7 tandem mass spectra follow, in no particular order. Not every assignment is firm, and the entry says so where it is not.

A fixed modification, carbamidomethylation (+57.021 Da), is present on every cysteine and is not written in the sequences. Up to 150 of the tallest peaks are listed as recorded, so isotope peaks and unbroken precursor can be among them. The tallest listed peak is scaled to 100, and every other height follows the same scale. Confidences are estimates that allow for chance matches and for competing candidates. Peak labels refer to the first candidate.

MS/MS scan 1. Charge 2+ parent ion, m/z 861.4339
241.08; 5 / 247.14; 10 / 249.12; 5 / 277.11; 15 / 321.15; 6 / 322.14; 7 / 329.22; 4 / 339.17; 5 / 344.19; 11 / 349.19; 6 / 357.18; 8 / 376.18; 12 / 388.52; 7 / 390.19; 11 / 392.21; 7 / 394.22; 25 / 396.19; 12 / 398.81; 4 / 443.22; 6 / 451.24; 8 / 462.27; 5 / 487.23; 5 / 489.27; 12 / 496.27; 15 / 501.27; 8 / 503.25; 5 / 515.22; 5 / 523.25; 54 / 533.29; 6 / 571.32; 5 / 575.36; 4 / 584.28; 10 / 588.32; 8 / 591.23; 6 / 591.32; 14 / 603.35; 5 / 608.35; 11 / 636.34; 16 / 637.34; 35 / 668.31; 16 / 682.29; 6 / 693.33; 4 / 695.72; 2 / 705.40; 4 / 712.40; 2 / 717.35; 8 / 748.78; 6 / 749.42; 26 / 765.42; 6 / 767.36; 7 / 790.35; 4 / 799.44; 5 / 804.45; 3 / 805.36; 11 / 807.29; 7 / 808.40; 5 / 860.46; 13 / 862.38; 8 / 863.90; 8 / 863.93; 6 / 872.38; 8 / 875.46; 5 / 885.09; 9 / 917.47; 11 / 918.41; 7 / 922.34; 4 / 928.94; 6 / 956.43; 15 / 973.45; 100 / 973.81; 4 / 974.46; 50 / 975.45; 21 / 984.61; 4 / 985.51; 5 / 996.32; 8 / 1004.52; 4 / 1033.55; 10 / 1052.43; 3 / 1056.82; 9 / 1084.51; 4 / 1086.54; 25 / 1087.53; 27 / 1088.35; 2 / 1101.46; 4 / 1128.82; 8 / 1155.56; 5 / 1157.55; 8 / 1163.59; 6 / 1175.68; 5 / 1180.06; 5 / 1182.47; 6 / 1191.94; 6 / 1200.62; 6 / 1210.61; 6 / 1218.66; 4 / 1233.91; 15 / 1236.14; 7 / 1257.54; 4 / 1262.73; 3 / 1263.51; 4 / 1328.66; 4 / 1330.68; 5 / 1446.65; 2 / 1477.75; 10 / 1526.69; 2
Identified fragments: 805.36 y6 | 973.45 y8 | 487.23 y8++ | 1086.54 y9 | 1328.66 y11 | 394.22 b3 | 523.25 b4 | 636.34 b5 | 749.42 b6 | 515.22 y4-NH3 | 956.43 y8-NH3 | 591.32 y10-H2O++ | 608.35 a5 | 489.27 internal VFEI
Peptide: FVFEIIPASWDQNR
Confidence: 90%
Monoisotopic mass: 1720.8573 Da
Mass error: -2.4 ppm
Intensity explained: 31%
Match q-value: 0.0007
Species: Homo sapiens

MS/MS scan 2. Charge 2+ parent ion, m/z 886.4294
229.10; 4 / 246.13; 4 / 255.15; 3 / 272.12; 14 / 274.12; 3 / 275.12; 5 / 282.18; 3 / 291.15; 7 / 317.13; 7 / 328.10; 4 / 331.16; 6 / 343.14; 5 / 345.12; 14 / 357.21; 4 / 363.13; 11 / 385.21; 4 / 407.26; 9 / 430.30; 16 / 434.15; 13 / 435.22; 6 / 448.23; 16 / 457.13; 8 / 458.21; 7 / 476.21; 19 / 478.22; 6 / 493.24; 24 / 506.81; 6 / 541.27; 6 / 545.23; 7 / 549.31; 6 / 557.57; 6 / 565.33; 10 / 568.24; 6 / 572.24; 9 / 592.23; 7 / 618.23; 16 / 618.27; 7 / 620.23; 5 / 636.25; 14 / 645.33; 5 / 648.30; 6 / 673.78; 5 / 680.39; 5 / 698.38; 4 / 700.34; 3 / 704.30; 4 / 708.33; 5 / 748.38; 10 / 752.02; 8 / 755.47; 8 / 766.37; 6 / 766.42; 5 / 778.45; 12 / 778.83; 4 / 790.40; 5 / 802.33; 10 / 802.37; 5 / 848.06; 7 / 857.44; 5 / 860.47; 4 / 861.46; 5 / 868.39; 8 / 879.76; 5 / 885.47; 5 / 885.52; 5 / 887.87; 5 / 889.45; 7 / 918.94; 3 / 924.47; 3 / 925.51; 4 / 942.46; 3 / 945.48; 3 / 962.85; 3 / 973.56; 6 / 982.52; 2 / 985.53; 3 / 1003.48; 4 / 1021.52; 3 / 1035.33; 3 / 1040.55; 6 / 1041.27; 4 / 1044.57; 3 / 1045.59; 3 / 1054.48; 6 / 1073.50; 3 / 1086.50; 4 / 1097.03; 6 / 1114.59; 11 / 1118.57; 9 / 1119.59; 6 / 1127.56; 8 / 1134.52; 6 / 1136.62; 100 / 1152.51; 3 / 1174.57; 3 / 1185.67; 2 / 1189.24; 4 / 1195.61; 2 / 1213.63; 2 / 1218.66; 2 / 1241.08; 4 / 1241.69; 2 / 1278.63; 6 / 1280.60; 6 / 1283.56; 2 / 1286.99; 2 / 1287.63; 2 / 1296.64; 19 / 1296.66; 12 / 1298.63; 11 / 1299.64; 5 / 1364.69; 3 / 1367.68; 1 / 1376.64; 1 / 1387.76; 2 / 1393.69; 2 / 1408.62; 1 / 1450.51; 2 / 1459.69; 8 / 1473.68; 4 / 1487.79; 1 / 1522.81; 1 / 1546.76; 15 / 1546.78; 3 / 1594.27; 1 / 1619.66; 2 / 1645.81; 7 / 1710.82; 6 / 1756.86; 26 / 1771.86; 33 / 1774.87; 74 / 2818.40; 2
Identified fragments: 407.26 y3 | 565.33 y5 | 778.45 y7 | 925.51 y8 | 1136.62 y10 | 1296.64 y11 | 363.13 b3 | 476.21 b4 | 636.25 b5 | 1119.59 y10-NH3 | 1278.63 y11-H2O | 345.12 b3-H2O | 458.21 b4-H2O | 618.23 b5-H2O | 434.15 internal CLC
Peptide: TTCLCPNFVNTGFIK
Confidence: 99%
Monoisotopic mass: 1770.8433 Da
Mass error: +0.5 ppm
Intensity explained: 26%
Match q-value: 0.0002
Species: Homo sapiens

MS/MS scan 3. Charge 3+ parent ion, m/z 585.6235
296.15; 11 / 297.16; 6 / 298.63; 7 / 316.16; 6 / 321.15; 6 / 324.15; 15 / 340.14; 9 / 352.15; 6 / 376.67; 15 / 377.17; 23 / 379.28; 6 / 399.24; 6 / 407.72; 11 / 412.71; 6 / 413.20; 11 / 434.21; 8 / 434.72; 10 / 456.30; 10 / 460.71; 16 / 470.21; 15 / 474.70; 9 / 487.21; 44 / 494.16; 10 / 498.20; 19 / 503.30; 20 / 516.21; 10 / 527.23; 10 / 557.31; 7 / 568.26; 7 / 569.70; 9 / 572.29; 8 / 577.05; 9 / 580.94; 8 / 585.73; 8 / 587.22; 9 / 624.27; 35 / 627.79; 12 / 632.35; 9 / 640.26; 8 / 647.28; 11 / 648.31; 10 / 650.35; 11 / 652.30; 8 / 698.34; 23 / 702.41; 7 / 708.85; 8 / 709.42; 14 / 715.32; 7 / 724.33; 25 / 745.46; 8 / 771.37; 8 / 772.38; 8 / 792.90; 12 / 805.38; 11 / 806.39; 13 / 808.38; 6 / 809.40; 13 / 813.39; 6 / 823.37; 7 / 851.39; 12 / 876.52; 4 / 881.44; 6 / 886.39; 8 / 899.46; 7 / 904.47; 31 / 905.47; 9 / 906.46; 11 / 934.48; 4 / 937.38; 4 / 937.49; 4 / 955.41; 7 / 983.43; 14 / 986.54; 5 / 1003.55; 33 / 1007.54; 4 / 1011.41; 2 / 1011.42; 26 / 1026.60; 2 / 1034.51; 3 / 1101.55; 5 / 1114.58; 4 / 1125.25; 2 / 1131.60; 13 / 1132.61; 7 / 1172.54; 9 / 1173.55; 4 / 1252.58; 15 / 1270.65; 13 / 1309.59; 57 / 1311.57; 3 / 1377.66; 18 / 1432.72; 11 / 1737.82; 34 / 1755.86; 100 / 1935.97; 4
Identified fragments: 503.30 y4 | 904.47 y7 | 1003.55 y8 | 1131.60 y9 | 809.40 y12++ | 324.15 b2 | 487.21 b3 | 624.27 b4 | 376.67 b5++ | 851.39 b6 | 1011.42 b7 | 1252.58 b9 | 1309.59 b10 | 316.16 y2-NH3 | 1114.58 y9-NH3 | 296.15 a2 | 983.43 a7
Peptide: HWYHQVCLQGLWK
Confidence: 99%
Monoisotopic mass: 1753.8511 Da
Mass error: -1.4 ppm
Intensity explained: 31%
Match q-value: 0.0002
Species: Homo sapiens

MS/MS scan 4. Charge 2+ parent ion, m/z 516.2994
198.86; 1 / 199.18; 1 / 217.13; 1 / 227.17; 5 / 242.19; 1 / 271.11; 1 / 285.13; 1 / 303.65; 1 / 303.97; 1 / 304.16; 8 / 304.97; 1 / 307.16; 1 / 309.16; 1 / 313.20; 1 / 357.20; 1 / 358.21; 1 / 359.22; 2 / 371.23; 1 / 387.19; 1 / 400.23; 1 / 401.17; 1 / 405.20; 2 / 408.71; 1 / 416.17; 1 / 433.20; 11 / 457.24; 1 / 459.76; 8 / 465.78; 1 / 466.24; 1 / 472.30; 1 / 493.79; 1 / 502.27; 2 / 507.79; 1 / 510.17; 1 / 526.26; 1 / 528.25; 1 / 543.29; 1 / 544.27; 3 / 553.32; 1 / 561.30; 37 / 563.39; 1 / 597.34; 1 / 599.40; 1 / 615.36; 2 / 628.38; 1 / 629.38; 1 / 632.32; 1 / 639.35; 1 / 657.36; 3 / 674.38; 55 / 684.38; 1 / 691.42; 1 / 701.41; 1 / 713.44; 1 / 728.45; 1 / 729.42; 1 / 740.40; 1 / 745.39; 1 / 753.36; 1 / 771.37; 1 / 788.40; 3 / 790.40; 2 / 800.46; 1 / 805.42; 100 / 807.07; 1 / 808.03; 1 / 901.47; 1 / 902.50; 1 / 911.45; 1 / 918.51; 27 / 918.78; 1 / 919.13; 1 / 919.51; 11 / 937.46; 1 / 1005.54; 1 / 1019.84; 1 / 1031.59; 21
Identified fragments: 304.16 y2 | 433.20 y3 | 561.30 y4 | 674.38 y5 | 805.42 y6 | 918.51 y7 | 459.76 y7++ | 227.17 b2 | 358.21 b3 | 599.40 b5 | 416.17 y3-NH3 | 543.29 y4-H2O | 544.27 y4-NH3 | 657.36 y5-NH3 | 788.40 y6-NH3 | 901.47 y7-NH3 | 507.79 p-NH3++ | 1031.59 p | 242.19 internal LK | 371.23 internal LKE | 387.19 internal KEE | 502.27 internal MLKE | 919.51 y7 M+1
Peptide: ILMLKEER
Confidence: 99%
Monoisotopic mass: 1030.5845 Da
Mass error: -0.2 ppm
Intensity explained: 89%
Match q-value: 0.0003
Species: Homo sapiens

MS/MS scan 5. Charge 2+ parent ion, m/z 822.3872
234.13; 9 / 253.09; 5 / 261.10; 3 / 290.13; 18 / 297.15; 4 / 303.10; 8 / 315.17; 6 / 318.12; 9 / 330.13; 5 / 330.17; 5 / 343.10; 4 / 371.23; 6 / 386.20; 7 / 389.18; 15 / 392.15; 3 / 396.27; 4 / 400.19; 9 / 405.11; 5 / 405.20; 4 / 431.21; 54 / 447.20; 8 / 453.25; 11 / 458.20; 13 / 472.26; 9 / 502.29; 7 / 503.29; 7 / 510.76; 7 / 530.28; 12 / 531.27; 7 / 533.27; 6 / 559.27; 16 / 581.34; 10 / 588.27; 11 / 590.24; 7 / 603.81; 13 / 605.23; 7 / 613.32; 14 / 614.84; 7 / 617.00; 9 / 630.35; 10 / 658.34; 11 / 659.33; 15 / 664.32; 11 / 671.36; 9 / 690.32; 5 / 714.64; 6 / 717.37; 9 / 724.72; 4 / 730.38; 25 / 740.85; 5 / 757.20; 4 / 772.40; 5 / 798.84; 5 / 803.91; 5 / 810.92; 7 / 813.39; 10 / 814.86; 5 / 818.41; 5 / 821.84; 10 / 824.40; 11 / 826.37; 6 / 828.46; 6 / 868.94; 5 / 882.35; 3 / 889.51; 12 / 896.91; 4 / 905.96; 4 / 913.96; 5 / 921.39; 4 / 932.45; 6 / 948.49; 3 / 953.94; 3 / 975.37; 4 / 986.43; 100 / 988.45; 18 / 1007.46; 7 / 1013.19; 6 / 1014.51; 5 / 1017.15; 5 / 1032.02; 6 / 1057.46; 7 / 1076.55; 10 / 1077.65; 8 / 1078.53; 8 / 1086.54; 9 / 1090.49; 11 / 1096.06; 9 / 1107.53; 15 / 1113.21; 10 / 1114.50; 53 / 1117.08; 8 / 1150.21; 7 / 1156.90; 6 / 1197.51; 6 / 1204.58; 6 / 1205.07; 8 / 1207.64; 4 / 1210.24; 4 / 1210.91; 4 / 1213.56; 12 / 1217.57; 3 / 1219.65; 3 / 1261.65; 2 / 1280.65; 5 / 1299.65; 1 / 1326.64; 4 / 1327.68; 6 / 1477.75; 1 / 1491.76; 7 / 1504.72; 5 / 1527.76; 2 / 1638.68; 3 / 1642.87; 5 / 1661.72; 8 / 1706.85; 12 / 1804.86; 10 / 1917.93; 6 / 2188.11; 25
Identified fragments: 588.27 y6 | 986.43 y9 | 1057.46 y10 | 1114.50 y11 | 1213.56 y12 | 1326.64 y13 | 318.12 b2 | 431.21 b3 | 530.28 b4 | 658.34 b6 | 290.13 a2 | 502.29 a4 | 813.39 p-H2O++
Peptide: WMLVGAPWDGPSGDR
Confidence: 90%
Monoisotopic mass: 1642.7562 Da
Mass error: +2.2 ppm
Intensity explained: 29%
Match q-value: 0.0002
Species: Homo sapiens

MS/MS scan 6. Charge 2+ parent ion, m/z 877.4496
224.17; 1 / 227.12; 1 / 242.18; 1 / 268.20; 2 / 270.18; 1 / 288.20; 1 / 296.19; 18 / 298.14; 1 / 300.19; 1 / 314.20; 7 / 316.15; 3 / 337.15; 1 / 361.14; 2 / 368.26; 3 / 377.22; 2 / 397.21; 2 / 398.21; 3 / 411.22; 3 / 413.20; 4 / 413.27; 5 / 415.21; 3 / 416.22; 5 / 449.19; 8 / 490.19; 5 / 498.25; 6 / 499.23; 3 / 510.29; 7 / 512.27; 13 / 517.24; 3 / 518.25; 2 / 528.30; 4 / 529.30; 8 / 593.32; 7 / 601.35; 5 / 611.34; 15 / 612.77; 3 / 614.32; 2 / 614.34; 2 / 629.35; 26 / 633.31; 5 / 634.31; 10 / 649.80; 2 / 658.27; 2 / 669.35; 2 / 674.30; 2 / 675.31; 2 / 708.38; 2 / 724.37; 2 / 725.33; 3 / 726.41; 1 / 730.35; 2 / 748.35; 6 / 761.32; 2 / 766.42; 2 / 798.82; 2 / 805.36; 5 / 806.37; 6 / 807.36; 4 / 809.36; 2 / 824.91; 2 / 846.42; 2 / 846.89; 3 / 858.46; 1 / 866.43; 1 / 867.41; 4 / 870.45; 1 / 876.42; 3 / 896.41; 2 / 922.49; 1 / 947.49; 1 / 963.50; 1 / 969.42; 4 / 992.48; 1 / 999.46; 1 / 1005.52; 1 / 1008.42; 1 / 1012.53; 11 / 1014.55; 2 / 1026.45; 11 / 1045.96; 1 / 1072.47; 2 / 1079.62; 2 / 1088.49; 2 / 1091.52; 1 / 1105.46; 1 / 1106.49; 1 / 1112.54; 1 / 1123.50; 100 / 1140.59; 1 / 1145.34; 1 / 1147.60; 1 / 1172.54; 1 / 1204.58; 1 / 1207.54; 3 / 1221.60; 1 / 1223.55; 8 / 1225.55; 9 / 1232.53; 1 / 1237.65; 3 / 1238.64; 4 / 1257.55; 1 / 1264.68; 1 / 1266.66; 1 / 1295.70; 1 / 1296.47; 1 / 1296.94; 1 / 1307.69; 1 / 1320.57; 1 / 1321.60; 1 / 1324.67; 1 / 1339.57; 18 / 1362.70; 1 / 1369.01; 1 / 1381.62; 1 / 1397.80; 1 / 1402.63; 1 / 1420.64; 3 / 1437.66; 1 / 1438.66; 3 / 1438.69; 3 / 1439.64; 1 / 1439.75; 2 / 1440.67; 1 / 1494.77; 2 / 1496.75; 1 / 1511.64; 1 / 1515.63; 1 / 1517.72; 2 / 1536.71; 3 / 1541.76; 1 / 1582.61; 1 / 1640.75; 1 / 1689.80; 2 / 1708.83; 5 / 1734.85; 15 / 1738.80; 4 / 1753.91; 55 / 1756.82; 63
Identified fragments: 858.46 y8 | 1012.53 y10 | 1140.59 y11 | 1237.65 y12 | 1324.67 y13 | 1438.69 y14 | 517.24 b5 | 896.41 b9 | 1221.60 b12 | 1437.66 b14 | 300.19 y3-NH3 | 498.25 y10-NH3++ | 499.23 b5-H2O | 725.33 b7-NH3 | 1204.58 b12-NH3 | 1420.64 b14-NH3
Peptide: MALNSPQPGPVESELGK
Confidence: 60%

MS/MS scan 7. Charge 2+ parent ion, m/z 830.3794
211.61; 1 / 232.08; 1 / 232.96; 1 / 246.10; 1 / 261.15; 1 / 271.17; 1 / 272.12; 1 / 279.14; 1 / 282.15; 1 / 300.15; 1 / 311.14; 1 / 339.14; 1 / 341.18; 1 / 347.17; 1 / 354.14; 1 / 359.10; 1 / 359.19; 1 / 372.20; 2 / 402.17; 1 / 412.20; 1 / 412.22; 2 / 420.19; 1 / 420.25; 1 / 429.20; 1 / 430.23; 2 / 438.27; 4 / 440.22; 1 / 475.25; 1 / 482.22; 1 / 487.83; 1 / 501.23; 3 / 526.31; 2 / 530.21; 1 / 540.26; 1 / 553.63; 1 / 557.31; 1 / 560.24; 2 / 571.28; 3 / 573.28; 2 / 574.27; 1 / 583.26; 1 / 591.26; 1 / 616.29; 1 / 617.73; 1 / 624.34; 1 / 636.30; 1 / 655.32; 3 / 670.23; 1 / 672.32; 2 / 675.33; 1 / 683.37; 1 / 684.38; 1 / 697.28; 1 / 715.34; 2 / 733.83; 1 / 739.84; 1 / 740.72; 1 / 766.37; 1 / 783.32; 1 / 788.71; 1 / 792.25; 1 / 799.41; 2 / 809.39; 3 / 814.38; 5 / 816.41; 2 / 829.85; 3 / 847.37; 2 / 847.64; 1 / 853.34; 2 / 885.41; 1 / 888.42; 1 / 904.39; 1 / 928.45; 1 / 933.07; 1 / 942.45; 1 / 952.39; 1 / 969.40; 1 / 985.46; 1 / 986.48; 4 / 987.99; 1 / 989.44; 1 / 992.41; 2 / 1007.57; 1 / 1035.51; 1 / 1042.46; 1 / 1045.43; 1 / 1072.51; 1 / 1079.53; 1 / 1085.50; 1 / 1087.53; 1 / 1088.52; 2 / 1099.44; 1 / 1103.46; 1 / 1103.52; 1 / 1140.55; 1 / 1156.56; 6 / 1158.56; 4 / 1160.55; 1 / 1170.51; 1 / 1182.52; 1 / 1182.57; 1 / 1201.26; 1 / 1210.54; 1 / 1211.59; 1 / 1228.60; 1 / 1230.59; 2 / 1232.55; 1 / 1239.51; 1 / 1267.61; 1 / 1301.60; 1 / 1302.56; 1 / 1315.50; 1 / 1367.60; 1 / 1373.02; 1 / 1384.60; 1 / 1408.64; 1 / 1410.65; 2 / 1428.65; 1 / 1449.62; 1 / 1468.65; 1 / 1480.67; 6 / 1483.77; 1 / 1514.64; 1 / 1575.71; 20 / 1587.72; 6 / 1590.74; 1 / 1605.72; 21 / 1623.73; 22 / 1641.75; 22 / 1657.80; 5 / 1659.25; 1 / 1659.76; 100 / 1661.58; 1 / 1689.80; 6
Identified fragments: 347.17 y3 | 557.31 y5 | 814.38 y7 | 885.41 y8 | 942.45 y9 | 715.34 y13++ | 359.19 b3 | 430.23 b4 | 1103.46 b10 | 1428.65 b13 | 341.18 b3-H2O | 412.22 b4-H2O | 1182.52 b11-H2O | 1659.76 p
Peptide: ETKACQGAPCPIDGR
Confidence: 90%
Monoisotopic mass: 1658.7505 Da
Mass error: -3.8 ppm
Intensity explained: 34%
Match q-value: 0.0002
Species: Homo sapiens

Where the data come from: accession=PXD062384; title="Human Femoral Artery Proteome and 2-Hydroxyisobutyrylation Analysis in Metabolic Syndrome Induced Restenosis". Taxonomy: Homo sapiens. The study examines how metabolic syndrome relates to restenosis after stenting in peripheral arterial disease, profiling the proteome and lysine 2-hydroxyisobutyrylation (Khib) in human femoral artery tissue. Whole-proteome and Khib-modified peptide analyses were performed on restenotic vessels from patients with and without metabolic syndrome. Proteins were digested with trypsin. Instrument = timsTOF Pro. Charge deconvolution was applied to those fragments whose charge was readable.